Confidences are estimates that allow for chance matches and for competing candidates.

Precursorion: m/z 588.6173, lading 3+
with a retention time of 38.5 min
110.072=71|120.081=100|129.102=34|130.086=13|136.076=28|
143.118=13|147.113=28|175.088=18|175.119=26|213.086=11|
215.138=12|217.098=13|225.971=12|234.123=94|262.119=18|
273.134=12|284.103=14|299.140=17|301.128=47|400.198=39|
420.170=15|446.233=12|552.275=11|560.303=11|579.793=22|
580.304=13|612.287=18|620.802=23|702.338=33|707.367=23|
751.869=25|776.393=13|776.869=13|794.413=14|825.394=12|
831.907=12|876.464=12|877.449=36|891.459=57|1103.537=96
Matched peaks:
* 120.081 = immonium F
* 1103.537 = y10+
* 234.123 = a2+
* 110.072 = immonium H
* 891.459 = y8+
* 301.128 = internal-YH
* 400.198 = internal-VYH
* 129.102 = y1-H2O+
* 702.338 = y12++
* 136.076 = immonium Y
* 147.113 = y1+
* 751.869 = y13++
* 707.367 = y6+
* 620.802 = y11++
* 612.287 = y11-NH3++
* 262.119 = b2+
* 794.413 = y7+
* 776.393 = y7-H2O+
* 130.086 = y1-NH3+
* 825.394 = y14++
* 273.134 = internal-YH-CO
* 446.233 = y8++
* 552.275 = y10++
* 213.086 = internal-PD
* 560.303 = y5+
Possible identities:
* NFVYHPDPSFNDLAK (high, 99%)
Formula: C82H114N20O24 | Precursor mass error: -0.8 ppm | Intensity explained: 77% | Bond coverage: 10 of 14 | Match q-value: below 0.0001 | Precursor neutral mass: 1762.830 Da | Stretches of unproven order: P6-D7, N11-A14

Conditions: Source species: Scophthalmus maximus. The proteins had been digested by trypsin. Run on Q Exactive HF, fragmented with HCD.